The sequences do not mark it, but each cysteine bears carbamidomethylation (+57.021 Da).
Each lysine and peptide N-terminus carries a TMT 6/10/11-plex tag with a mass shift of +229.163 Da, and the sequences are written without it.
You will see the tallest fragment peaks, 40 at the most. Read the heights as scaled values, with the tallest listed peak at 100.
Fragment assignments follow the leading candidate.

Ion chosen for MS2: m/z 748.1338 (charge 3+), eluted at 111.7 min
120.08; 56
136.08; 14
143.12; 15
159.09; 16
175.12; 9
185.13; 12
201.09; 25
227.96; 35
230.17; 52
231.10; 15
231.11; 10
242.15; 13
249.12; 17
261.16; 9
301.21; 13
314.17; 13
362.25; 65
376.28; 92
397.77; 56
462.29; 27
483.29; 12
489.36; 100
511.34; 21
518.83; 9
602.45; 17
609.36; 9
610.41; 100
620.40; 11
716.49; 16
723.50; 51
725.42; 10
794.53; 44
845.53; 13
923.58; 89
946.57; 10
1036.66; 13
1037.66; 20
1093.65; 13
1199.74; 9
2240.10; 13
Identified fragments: 376.28: y1; 489.36: y2; 602.45: y3; 716.49: y4; 845.53: y5; 946.57: y6; 1093.65: y7; 301.21: b1; 511.34: b3; 610.41: b4; 723.50: b5; 794.53: b6; 923.58: b7; 1036.66: b8; 185.13: internal-LA; 201.09: internal-AE; 231.10: internal-TE; 231.11: internal-FT-H2O; 249.12: internal-FT; 261.16: internal-LF; 314.17: internal-LAE; 120.08: F immonium; 230.17: tag ion
Interpretation: APLVLAELLFTENIIK
Probability correct: 99%
Mods: only the fixed ones
Elemental formula: C101[13C]8H182N20[15N]2O27
Calculated mass: 2241.3754 Da
Mass error: +1.9 ppm
Matched intensity: 70%
Bond coverage: 14 of 15
Neutral mass: 2241.380 Da
Order not shown by the fragments: P2-L3

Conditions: Source species: Drosophila melanogaster. Experimental condition: material: embryos; time: 18-24 h after egg laying; extract: anti-HA immunoprecipitation; mixed conditions: BRWD3-HA IP and Oregon-R control IP, 3 replicates each. The peptides come from proteins digested with trypsin. Tandem mass spectra were obtained on Orbitrap Fusion by means of HCD fragmentation.